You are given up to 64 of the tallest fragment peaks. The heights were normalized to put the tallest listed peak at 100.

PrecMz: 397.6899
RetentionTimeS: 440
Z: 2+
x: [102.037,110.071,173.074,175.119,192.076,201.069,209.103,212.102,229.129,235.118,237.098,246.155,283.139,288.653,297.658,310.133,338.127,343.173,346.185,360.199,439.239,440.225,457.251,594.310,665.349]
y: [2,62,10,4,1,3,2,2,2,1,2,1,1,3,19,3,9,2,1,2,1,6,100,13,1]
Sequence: [Delta:H(2)C(2)]-CAHPNAR - fairly confident, 85%
Mods: an acetaldehyde adduct on the N-terminus
Calculated mass: 793.3653 Da
Explained intensity: 97%
Cleavages seen: 6 of 6
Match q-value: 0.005
Observed mass: 793.365 Da
Assigned peaks: a1 (102.037) | imm. H (110.071) | a2 (173.074) | y1 (175.119) | b2 (201.069) | AH internal (209.103) | PN internal (212.102) | y4^2 (229.129) | HP internal (235.118) | y2 (246.155) | PNA internal (283.139) | y5^2 (297.658) | a3 (310.133) | b3 (338.127) | y3-17 (343.173) | y3 (360.199) | y4-18 (439.239) | y4-17 (440.225) | y4 (457.251) | y5 (594.310) | y6 (665.349)

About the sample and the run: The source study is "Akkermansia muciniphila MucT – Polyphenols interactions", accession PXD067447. The sample originates from Akkermansia muciniphila ATCC BAA-835. Experimental condition: strain: MucT (ATCC BAA-835); material: cells; medium: basal medium; treatment: vehicle control; time: 21 h. Proteolysis: trypsin. MS/MS on Orbitrap Exploris 480, fragmentation by HCD.